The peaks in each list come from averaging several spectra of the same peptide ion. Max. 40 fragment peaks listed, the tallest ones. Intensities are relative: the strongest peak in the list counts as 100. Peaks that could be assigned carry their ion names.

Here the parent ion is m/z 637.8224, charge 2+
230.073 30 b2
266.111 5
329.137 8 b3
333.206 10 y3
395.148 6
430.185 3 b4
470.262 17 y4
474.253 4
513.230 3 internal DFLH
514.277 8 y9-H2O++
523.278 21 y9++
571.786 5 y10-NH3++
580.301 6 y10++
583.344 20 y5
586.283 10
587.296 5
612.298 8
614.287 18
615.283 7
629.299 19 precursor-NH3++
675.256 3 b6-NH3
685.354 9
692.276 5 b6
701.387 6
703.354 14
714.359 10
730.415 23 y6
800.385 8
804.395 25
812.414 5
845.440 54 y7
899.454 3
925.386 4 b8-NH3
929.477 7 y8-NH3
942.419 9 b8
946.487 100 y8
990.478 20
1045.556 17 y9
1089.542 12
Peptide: DNVTDFLHVSK
Chance of being right: 99%
Mods: none; Matched intensity: 68%; Bond coverage: 8 of 10; Order not fixed by the main ion series: V9-K11

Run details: This one is from Zea mays. Fragmentation type: CID.